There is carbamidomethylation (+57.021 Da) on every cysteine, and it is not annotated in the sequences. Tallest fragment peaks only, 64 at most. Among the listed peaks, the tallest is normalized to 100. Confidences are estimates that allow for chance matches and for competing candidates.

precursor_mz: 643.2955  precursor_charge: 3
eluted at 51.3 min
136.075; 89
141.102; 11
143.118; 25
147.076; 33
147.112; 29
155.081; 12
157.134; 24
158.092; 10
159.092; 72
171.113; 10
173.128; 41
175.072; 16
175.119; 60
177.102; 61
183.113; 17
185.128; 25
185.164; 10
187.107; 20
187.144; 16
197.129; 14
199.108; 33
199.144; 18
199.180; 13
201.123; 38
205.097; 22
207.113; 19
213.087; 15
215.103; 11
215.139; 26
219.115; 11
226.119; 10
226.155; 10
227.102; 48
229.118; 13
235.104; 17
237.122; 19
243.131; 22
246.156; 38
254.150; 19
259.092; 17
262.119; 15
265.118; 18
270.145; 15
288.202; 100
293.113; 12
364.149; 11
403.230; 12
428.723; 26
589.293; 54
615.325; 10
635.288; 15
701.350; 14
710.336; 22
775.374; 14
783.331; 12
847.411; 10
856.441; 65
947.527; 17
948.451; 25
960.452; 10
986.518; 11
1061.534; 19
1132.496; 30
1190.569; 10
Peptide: SSLEELHGDANWGEDLR (confidence 0.99)
Mods: none
Theoretical neutral mass: 1926.8708 Da
Precursor mass error: -3.2 ppm
Share of listed intensity explained: 28%
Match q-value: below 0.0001
Precursor neutral mass: 1926.865 Da
Identified fragments: 175.119 is y1+, 288.202 is y2+, 403.230 is y3+, 589.293 is y5+, 775.374 is y6+, 960.452 is y8+, 1132.496 is y10+, 635.288 is y11++, 175.072 is b2+, 158.092 is y1-NH3+, 270.145 is b3-H2O+, 147.076 is a2+, 159.092 is imm(W)

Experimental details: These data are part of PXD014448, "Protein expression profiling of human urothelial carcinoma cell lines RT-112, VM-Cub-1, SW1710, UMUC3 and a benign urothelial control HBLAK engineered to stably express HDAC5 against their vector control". The specimen is from Homo sapiens. Sample details: strain: UM-UC-3; material: cultured cells; genotype: empty vector control; health: urothelial carcinoma; medium: DMEM GlutaMAX with 10% fetal calf serum. Protein digestion was performed with trypsin. Measured on Q Exactive (HCD).